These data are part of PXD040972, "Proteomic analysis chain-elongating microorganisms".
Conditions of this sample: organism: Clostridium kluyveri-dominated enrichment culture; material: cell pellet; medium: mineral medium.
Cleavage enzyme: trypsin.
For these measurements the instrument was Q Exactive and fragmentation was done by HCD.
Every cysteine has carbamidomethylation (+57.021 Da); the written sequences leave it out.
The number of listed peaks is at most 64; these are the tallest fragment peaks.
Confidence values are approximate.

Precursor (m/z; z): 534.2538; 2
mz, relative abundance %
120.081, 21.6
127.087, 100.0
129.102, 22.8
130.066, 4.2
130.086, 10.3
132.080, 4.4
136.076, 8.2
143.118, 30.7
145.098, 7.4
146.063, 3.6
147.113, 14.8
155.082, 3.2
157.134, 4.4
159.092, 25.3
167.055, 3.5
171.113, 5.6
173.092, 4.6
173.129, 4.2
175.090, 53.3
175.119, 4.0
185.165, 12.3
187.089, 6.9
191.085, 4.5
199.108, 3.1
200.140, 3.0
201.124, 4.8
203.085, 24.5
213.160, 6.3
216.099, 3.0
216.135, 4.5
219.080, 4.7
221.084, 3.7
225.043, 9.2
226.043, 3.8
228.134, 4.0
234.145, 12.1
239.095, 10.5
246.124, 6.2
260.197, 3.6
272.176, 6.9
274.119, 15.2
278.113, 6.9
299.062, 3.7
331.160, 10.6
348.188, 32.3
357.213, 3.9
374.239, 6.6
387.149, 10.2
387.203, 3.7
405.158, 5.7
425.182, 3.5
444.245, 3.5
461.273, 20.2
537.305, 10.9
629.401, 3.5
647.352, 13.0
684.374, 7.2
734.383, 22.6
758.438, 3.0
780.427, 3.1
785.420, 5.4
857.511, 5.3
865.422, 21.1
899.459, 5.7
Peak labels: 147.113 y1, 234.145 y2, 348.188 y3, 461.273 y4, 647.352 y5, 734.383 y6, 865.422 y7, 203.085 b2, 129.102 y1-H2O, 130.086 y1-NH3, 216.135 y2-H2O, 331.160 y3-NH3, 444.245 y4-NH3, 175.090 a2, 387.149 internal MSW-H2O, 387.203 internal SWI, 405.158 internal MSW, 159.092 imm(W)
Possible sequences:
1. AMMSWINSK | secure
Mods: none
Calculated monoisotopic mass: 1066.4940 Da
Precursor error: -0.9 ppm
Intensity explained: 44%
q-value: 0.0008
Precursor neutral mass: 1066.493 Da
Order not fixed by the main ion series: A1-M2